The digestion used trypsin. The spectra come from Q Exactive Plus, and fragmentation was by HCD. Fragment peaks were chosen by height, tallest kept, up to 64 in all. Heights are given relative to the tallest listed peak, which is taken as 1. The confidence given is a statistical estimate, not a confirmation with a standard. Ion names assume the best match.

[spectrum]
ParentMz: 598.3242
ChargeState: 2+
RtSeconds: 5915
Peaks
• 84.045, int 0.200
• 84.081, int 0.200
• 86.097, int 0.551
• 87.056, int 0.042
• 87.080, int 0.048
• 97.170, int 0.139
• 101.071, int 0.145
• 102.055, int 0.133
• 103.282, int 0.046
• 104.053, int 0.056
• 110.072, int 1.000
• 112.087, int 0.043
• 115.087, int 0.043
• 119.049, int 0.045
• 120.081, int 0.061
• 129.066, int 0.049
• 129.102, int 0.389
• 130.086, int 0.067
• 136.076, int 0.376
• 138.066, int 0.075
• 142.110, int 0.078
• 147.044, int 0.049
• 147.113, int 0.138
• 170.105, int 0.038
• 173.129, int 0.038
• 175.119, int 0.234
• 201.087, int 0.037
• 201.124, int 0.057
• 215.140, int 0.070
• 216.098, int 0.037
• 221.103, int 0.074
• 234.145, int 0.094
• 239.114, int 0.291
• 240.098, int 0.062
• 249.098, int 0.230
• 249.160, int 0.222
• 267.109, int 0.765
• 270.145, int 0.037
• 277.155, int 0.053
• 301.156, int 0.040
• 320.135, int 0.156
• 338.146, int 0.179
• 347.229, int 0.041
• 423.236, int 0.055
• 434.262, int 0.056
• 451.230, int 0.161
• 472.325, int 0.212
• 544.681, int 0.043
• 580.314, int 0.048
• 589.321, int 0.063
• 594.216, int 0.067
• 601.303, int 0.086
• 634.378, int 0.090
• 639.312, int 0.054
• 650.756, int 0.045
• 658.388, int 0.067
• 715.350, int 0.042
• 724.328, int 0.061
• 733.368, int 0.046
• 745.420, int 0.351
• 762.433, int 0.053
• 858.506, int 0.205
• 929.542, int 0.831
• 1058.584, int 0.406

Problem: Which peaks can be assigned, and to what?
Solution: 175.119 = y1+ +R | 472.325 = y4+ +ILA | 658.388 = y6+ +AD | 745.420 = y7+ +S | 858.506 = y8+ +I | 929.542 = y9+ +A | 1058.584 = y10+ +E | 267.109 = b2+ +HE | 338.146 = b3+ +A | 451.230 = b4+ +I | 724.328 = b7+ +SAD | 249.098 = b2-H2O+ | 320.135 = b3-H2O+ | 239.114 = a2+ | 423.236 = a4+ | 589.321 = precursor-H2O++ | 173.129 = internal-IS-CO | 201.087 = internal-EA | 201.124 = internal-IS | 84.045 = Imm-E-H2O | 86.097 = Imm-L/I | 102.055 = Imm-E | 110.072 = Imm-H | 112.087 = Imm-R-NH3

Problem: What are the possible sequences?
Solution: HEAISADILAR (confident, 99%)

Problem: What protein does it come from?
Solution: Karst, isoform E (kst, A8JNJ6), residues 486 to 496.

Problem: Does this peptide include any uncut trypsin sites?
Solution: No missed sites.

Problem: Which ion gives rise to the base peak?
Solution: m/z 110.072 is Imm-H: the immonium ion of histidine.

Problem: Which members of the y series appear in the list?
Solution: y1, y4, y6, y7, y8, y9 and y10.